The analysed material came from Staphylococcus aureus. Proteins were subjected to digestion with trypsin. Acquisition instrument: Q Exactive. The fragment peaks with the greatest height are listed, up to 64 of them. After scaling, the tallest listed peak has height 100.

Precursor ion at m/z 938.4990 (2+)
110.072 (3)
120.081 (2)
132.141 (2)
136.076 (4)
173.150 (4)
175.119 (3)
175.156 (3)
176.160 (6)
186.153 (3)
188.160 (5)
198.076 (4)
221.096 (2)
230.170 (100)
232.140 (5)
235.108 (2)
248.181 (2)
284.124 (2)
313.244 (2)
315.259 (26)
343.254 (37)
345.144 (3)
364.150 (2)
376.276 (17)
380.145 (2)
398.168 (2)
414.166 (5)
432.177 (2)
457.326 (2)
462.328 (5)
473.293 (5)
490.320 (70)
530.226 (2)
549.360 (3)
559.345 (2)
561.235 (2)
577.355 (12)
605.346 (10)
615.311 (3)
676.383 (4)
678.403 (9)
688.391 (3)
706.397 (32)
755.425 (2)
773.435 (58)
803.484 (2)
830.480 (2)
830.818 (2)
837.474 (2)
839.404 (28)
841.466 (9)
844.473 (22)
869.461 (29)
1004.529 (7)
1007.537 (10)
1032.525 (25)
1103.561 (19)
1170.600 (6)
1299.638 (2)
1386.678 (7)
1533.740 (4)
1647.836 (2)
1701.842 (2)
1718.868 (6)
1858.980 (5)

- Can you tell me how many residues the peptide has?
  Peptide length = 12 residues.

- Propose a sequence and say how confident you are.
  (tmt)-IFSEYYAPADNK(tmt), very strong

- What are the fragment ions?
  376.276 y1, 605.346 y3, 676.383 y4, 773.435 y5, 844.473 y6, 1007.537 y7, 1170.600 y8, 1299.638 y9, 1533.740 y11, 343.254 b1, 490.320 b2, 577.355 b3, 706.397 b4, 869.461 b5, 1032.525 b6, 1103.561 b7, 1386.678 b10, 473.293 y2-NH3, 755.425 y5-H2O, 559.345 b3-H2O, 688.391 b4-H2O, 315.259 a1, 462.328 a2, 549.360 a3, 678.403 a4, 841.466 a5, 1004.529 a6, 235.108 internal FS, 284.124 internal PAD, 364.150 internal FSE, 380.145 internal SEY, 398.168 internal YYA, 120.081 Imm-F, 136.076 Imm-Y, 230.170 tag ion

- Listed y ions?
  y1, y3, y4, y5, y6, y7, y8, y9 and y11.

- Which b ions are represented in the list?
  b1, b2, b3, b4, b5, b6, b7 and b10.

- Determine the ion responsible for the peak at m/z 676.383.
  The ion y4 accounts for m/z 676.383: the last 4 residues (ADNK), charge 1+.